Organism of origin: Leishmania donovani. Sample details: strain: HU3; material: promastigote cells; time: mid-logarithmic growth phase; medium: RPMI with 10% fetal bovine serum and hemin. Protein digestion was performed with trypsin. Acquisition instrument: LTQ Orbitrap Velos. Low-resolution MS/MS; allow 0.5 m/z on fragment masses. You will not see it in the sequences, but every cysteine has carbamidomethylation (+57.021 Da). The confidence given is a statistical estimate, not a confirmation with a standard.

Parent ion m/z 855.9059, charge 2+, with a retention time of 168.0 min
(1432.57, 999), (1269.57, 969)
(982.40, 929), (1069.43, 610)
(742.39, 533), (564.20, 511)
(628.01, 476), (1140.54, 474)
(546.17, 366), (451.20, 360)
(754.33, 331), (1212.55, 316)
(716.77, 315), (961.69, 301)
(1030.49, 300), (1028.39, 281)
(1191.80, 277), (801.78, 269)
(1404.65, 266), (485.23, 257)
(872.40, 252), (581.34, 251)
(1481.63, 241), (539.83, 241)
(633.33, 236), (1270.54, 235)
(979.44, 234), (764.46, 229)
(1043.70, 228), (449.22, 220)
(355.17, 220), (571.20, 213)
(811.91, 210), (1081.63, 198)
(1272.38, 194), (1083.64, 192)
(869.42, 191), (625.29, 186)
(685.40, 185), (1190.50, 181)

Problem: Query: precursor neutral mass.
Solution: That works out to 1709.797 Da: (m/z − 1.00728) × 2.

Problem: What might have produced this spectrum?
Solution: HTDGTLEDLSAEYLF [firm]

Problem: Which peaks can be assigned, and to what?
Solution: 1432.57 b13 | 1269.57 b12 | 982.40 b9 | 1069.43 b10 | 1140.54 b11 | 754.33 b7 | 716.77 b13++ | 1404.65 a13 | 1270.54 b12 isotope | 571.20 y4 | 869.42 b8 | 625.29 b6

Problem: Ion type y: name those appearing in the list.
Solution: y4.

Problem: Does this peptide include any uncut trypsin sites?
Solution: It has none.

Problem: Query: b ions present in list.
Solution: b6, b7, b8, b9, b10, b11, b12 and b13.